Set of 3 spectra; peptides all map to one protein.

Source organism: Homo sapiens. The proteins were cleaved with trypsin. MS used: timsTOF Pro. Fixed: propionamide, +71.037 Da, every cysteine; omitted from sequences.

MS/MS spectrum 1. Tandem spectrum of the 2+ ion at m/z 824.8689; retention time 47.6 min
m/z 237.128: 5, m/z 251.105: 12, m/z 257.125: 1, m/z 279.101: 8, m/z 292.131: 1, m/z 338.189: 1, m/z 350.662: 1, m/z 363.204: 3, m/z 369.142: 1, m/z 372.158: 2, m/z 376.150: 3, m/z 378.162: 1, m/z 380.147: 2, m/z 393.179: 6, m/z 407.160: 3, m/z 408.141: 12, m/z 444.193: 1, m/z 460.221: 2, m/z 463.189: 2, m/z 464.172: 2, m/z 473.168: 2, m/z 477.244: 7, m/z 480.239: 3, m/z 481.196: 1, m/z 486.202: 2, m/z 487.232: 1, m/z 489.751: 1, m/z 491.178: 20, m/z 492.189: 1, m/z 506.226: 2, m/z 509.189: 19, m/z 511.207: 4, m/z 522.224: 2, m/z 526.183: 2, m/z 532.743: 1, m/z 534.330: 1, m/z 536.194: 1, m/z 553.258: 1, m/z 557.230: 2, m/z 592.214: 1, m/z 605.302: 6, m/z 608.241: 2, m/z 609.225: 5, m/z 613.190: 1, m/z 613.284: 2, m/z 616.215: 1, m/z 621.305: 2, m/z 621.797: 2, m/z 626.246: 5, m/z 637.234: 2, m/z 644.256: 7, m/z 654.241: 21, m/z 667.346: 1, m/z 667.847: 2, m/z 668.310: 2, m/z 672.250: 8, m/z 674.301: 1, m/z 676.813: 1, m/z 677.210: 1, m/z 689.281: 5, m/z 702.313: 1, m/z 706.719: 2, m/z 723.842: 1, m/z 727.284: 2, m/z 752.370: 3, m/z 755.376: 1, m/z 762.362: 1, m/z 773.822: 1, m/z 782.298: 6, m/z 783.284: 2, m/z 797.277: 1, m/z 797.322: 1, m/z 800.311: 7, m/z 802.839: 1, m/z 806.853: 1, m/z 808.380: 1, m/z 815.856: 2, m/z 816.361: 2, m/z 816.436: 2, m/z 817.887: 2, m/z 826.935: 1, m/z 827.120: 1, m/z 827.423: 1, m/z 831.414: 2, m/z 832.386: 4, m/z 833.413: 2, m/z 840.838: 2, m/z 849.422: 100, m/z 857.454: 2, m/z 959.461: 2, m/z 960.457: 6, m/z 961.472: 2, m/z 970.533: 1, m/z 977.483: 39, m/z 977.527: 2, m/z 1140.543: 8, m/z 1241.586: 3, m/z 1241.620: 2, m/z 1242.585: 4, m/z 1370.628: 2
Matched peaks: 251.105 -> a2, 279.101 -> b2, 292.131 -> YQ internal, 363.204 -> y3, 380.147 -> a3, 393.179 -> TYQ internal, 408.141 -> b3, 460.221 -> y4-NH3, 477.244 -> y4, 480.239 -> y8-H2O++, 481.196 -> a4, 487.232 -> PFQN internal, 491.178 -> b4-H2O, 509.189 -> b4, 522.224 -> ETYQ internal, 605.302 -> y5, 621.305 -> y10++, 644.256 -> a5, 654.241 -> b5-H2O, 672.250 -> b5, 676.813 -> y11-H2O++, 752.370 -> y6, 782.298 -> b6-H2O, 783.284 -> b6-NH3, 800.311 -> b6, 815.856 -> prec-H2O++, 816.361 -> prec-NH3++, 831.414 -> y7-H2O, 832.386 -> y7-NH3, 849.422 -> y7, 959.461 -> y8-H2O, 960.457 -> y8-NH3, 977.483 -> y8, 1140.543 -> y9, 1241.586 -> y10, 1242.585 -> y10 isotope, 1370.628 -> y11
Likeliest peptide: DYETYQPFQNSTR
Match probability: 99%

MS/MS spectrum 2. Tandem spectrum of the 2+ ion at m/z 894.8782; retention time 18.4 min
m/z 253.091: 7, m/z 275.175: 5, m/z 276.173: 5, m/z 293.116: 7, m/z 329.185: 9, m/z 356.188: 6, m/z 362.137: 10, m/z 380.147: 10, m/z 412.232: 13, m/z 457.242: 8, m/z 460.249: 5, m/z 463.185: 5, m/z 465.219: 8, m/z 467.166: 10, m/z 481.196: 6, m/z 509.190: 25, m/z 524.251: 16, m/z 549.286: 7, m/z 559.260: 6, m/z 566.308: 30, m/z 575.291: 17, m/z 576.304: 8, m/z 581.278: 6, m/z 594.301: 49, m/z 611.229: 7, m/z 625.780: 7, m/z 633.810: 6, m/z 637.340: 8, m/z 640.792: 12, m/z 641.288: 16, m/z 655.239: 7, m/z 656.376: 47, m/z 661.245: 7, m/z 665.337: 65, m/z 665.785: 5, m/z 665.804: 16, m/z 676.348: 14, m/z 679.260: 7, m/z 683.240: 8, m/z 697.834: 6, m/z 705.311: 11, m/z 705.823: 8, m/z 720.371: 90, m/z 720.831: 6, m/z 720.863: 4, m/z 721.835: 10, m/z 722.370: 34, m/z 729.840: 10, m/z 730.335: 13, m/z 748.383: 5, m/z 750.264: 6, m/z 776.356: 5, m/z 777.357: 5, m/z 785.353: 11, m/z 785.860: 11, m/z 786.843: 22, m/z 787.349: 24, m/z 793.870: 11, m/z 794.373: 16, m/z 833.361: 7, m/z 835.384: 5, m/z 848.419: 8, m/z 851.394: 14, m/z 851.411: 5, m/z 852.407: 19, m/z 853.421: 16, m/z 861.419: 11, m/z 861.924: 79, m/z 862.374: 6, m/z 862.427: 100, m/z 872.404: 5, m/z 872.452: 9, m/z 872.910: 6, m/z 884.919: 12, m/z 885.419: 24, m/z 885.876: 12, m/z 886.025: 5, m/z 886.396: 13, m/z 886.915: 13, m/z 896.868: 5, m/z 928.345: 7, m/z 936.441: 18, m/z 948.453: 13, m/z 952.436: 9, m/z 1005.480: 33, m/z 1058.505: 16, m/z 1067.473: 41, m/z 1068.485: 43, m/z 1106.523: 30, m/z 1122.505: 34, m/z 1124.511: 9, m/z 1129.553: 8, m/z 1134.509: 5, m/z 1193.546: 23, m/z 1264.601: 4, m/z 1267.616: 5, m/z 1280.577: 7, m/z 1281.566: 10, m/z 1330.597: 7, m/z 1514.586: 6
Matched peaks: 275.175 -> y3, 362.137 -> b3-H2O, 380.147 -> b3, 412.232 -> y4, 481.196 -> a4, 509.190 -> b4, 575.291 -> y5, 640.792 -> y12++, 641.288 -> y12++ isotope, 655.239 -> a5, 676.348 -> y6, 683.240 -> b5, 705.311 -> y13++, 786.843 -> y14++, 787.349 -> y14++ isotope, 861.419 -> y8, 885.876 -> prec-H2O++, 928.345 -> b8, 948.453 -> y9, 1005.480 -> y10, 1106.523 -> y11, 1280.577 -> y12, 1514.586 -> b13
Likeliest peptide: TDYECTGSNATYHGAK
Match probability: 99%
Probable second peptide in the scan: TVQQHAGETDPVTTM[+15.9949]R, 2+, precursor 893.93. Ions: 329.185 -> b3, 457.242 -> b4, 524.251 -> y4, 594.301 -> b5, 665.337 -> b6, 720.371 -> y6, 1067.473 -> b10, 1193.546 -> y11

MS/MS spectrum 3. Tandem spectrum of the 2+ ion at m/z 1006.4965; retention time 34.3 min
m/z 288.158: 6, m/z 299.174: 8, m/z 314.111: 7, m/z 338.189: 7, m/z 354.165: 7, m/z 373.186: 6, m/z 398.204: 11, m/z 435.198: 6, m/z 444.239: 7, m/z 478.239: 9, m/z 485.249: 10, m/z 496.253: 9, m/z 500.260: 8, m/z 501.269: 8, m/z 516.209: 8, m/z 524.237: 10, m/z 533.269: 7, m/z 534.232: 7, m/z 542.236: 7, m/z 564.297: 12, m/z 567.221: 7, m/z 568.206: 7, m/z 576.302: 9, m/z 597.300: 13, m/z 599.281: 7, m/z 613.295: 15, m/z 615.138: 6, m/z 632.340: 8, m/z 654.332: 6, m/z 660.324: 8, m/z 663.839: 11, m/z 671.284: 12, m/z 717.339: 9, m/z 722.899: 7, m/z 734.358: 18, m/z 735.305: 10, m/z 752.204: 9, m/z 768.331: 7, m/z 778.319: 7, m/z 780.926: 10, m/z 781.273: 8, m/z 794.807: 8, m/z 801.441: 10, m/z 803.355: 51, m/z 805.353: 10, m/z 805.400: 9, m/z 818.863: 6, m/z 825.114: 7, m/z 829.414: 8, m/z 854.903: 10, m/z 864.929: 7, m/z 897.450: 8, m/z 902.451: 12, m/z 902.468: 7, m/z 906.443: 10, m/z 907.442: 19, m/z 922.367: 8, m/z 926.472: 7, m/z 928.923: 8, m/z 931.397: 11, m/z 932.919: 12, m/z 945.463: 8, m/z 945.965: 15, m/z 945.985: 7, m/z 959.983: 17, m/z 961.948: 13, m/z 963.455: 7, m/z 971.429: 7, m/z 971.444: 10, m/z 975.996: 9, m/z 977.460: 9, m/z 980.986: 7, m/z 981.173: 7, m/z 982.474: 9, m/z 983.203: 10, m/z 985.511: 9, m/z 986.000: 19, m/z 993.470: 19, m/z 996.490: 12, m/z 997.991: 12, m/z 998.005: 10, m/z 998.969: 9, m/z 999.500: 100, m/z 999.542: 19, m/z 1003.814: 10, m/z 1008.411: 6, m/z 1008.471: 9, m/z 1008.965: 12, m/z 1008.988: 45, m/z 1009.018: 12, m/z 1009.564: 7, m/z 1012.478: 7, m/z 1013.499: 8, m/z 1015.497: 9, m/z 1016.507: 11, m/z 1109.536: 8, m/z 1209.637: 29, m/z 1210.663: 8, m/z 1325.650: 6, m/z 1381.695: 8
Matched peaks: 288.158 -> b3, 338.189 -> y2, 398.204 -> b4-H2O, 478.239 -> y4-H2O, 496.253 -> y4, 500.260 -> y9++, 597.300 -> y5, 613.295 -> b6-H2O, 654.332 -> y12-NH3++, 717.339 -> y6-NH3, 734.358 -> y6, 803.355 -> b8, 805.400 -> y7, 902.451 -> y8, 906.443 -> y17++, 982.474 -> y9-NH3, 997.991 -> prec-NH3++, 999.500 -> y9, 1013.499 -> b10, 1209.637 -> y11, 1381.695 -> y13
Likeliest peptide: SLSQSQGDPLPPAHTGTYR
Match probability: 99%

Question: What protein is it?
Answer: Catenin delta-2 (CTNND2, Q9UQB3).

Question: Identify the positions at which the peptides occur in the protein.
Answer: SLSQSQGDPLPPAHTGTYR (436-454), TDYECTGSNATYHGAK (1088-1103), DYETYQPFQNSTR (1153-1165).

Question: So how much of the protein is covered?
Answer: In residues: 48 of 1225, or 4%.